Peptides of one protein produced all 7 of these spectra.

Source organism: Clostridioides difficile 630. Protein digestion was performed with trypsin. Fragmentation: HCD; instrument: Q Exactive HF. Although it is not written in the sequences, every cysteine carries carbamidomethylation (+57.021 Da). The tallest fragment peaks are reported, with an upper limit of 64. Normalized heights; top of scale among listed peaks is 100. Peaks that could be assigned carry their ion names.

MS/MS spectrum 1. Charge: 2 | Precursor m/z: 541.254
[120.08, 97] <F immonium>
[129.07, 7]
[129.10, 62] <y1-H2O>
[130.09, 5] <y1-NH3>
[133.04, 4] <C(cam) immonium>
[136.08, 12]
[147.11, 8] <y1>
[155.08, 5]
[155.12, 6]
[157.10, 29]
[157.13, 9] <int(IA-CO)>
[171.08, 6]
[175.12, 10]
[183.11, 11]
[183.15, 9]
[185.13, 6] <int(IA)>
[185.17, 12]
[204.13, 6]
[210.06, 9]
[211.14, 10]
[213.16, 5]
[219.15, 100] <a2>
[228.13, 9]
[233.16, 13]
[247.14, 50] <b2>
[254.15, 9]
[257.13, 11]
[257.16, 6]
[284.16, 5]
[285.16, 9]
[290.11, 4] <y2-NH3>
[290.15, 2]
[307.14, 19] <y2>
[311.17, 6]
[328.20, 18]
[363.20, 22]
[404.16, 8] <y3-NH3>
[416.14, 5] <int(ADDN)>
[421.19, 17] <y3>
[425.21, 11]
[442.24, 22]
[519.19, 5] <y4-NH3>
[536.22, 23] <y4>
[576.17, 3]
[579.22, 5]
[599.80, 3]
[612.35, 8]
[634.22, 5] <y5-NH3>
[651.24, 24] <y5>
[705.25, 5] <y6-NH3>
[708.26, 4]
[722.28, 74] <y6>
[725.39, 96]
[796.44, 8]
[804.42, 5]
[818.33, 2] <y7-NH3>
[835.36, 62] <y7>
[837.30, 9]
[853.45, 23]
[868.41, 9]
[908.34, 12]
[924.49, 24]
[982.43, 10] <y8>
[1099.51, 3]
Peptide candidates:
1. VFIADDNCK (prob. 99%)

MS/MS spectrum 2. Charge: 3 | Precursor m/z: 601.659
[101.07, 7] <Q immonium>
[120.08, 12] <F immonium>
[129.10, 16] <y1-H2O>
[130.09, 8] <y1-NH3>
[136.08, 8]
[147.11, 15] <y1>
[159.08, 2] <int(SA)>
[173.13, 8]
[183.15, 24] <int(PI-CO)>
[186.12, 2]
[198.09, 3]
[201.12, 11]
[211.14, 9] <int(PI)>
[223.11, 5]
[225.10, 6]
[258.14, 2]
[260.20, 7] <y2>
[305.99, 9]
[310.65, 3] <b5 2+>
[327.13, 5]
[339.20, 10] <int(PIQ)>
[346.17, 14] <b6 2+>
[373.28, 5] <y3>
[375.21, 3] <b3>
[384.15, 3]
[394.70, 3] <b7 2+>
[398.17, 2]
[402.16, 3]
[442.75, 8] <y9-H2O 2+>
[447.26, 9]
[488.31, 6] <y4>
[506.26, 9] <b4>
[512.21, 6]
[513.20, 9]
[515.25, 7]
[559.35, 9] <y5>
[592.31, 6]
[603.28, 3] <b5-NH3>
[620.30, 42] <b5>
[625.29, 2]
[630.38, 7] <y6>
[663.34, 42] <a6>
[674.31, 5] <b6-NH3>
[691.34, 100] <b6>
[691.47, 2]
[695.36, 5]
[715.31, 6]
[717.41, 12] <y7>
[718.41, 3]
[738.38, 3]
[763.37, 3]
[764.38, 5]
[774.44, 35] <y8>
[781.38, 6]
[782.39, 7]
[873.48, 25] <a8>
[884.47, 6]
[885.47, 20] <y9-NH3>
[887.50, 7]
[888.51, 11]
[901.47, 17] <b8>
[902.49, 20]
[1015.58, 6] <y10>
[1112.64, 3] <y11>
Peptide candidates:
1. RFAMNAPIQGSAADIIK (prob. 99%)

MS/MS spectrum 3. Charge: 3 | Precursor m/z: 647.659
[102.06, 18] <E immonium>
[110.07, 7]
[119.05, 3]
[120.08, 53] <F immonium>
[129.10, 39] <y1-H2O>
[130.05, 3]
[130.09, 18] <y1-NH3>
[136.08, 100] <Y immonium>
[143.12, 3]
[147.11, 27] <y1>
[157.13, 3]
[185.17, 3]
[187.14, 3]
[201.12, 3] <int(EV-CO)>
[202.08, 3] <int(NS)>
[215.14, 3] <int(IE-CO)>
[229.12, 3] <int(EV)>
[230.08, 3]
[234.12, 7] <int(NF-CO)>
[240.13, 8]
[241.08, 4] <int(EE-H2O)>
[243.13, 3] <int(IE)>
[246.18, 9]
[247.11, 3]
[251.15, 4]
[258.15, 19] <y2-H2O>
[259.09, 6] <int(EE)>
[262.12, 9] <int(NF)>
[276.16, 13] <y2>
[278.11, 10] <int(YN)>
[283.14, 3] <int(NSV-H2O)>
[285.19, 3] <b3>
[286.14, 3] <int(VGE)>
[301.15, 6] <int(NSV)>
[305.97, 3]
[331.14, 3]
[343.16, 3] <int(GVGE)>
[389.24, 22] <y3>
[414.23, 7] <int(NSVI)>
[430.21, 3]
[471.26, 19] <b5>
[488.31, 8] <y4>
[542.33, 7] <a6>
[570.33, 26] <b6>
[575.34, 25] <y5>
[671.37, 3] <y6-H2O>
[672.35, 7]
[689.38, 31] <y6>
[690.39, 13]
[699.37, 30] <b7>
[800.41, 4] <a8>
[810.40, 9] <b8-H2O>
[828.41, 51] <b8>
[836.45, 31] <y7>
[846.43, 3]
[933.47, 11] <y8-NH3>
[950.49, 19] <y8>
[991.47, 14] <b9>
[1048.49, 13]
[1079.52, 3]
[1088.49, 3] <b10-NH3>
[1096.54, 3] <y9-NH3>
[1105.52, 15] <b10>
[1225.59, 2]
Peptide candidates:
1. KGVGEVEEYNFNSVIEK (prob. 99%)

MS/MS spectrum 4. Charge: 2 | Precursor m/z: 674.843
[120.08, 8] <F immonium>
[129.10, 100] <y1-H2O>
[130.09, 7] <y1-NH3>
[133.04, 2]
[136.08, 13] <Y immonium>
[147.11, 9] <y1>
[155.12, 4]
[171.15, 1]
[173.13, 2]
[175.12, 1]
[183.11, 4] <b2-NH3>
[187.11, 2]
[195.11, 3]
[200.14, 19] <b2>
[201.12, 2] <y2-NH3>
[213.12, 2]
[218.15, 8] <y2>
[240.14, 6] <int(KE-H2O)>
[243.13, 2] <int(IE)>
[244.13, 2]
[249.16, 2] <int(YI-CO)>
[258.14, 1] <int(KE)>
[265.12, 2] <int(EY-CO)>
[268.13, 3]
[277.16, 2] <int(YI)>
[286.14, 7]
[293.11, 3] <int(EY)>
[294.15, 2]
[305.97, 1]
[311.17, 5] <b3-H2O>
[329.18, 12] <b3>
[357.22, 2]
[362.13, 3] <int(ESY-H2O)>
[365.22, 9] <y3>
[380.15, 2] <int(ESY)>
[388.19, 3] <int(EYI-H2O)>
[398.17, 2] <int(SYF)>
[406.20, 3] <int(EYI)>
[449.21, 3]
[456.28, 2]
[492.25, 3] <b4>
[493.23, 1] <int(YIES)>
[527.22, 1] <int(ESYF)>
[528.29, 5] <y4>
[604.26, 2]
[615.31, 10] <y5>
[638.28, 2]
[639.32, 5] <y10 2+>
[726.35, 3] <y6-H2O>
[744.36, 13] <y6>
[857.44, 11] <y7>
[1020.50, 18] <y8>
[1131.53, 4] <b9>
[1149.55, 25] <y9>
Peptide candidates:
1. AKEYIESYFAK (prob. 99%)

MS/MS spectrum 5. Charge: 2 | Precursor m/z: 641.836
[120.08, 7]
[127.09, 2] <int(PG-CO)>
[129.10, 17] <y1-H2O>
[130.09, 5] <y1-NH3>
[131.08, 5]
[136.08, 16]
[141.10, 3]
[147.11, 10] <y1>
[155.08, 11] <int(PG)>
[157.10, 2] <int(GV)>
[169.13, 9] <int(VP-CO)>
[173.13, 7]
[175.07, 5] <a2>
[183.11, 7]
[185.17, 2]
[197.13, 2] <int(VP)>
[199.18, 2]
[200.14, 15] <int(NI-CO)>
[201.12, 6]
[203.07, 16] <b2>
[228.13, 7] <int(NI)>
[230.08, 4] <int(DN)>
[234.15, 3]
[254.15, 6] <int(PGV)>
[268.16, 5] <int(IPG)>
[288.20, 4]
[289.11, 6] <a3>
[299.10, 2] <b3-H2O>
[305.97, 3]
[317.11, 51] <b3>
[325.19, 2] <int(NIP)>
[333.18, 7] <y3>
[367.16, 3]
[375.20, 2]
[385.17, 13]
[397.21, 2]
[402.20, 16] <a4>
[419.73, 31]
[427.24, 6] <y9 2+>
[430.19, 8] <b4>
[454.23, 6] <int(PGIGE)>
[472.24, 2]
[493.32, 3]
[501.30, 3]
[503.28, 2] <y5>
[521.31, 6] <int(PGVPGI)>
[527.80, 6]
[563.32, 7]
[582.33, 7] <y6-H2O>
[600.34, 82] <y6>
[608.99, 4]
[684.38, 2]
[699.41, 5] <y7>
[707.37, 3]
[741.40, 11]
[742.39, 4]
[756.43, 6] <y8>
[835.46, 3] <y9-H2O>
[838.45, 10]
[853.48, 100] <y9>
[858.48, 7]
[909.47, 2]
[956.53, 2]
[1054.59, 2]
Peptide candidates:
1. SDNIPGVPGIGEK (prob. 99%)

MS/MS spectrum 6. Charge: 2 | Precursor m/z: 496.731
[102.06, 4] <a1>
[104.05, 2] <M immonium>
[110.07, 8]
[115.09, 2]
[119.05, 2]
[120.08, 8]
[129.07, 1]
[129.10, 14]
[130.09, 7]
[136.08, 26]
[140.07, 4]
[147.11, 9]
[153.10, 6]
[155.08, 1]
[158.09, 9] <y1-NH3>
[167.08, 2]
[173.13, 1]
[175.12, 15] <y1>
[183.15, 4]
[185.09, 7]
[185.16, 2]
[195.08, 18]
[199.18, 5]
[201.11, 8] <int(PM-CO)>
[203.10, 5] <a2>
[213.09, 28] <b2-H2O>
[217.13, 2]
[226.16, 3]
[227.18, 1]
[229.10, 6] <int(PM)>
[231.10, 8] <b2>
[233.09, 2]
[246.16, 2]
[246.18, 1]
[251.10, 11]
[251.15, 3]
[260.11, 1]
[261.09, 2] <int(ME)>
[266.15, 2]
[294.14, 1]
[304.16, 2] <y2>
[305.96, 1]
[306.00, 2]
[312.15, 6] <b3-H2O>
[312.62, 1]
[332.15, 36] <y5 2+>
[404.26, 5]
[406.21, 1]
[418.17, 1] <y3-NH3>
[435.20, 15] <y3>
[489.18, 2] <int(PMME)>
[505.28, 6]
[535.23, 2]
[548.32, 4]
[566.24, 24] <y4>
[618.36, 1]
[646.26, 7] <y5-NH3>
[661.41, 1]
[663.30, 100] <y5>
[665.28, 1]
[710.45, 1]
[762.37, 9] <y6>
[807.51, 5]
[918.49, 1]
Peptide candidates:
1. ETVPMMER (prob. 99%)

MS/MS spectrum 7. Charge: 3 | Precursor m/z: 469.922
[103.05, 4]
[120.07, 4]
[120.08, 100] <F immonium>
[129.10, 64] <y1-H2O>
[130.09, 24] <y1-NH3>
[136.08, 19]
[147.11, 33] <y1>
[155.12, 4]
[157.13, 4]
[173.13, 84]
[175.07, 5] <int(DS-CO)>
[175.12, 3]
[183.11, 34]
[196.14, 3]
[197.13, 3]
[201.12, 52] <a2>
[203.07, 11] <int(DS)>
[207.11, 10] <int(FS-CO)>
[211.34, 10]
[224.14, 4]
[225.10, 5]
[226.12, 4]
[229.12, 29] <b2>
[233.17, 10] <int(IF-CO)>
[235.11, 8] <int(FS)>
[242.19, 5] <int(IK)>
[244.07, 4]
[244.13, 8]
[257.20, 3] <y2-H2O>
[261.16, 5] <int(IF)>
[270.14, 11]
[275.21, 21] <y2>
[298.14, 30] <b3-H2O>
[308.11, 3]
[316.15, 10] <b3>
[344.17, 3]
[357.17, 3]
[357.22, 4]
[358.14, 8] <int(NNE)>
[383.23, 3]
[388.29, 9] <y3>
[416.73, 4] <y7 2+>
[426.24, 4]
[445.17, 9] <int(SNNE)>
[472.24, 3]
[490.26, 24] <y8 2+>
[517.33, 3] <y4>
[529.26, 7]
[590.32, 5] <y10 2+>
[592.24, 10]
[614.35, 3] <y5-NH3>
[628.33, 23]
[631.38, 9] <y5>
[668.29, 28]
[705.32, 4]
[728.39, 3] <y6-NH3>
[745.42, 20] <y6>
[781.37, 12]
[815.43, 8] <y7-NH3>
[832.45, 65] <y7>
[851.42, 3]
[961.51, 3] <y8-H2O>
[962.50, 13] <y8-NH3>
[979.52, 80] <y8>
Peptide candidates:
1. LDSIFSNNEIKK (prob. 99%)

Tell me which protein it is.
DNA polymerase I (polA, Q18AY7).

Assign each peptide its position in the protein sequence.
KGVGEVEEYNFNSVIEK (152-168), SDNIPGVPGIGEK (187-199), LDSIFSNNEIKK (360-371), ETVPMMER (463-470), VFIADDNCK (646-654), AKEYIESYFAK (738-748), RFAMNAPIQGSAADIIK (795-811).

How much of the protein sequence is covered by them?
Covered: 87 of 882 residues = 10%.